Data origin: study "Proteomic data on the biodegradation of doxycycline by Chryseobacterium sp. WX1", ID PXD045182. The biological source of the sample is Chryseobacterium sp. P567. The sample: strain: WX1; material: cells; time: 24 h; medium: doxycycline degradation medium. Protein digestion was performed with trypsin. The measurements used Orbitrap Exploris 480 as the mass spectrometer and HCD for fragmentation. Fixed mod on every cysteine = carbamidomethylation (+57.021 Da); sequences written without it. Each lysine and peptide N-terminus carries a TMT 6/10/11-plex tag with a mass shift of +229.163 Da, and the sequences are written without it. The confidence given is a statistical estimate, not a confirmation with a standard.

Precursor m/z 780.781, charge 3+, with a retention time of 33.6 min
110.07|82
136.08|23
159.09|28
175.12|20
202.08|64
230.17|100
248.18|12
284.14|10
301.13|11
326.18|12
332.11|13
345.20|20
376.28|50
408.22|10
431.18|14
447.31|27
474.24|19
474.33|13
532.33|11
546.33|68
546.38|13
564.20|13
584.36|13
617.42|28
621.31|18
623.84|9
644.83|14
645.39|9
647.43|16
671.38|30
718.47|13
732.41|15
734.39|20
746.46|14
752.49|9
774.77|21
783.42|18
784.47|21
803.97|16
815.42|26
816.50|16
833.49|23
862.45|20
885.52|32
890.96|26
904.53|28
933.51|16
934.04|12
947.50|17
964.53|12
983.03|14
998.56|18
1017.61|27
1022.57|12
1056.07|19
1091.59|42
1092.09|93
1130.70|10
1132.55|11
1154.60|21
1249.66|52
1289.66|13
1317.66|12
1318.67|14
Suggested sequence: DEFIKPTSSMEGLAK (confidence 0.90)
Modified residues: only the fixed ones; Formula: C96[13C]12H177N20[15N]3O31S; Calculated mass: 2339.3015 Da; Intensity explained: 39%; Bond coverage: 12 of 14; Neutral mass: 2339.321 Da
Peak identities: cleaved tag at 230.17, b1 at 345.20, y1 at 376.28, y2 at 447.31, b2 at 474.24, b5²⁺ at 546.33, y4 at 617.42, b3 at 621.31, b9²⁺ at 732.41, b4 at 734.39, y5 at 746.46, precursor-H2O³⁺ at 774.77, y11²⁺ at 803.97, b11²⁺ at 862.45, b12²⁺ at 890.96, y13²⁺ at 934.04, b13²⁺ at 947.50, y7 at 964.53, b14²⁺ at 983.03, y14²⁺ at 998.56, y10 at 1249.66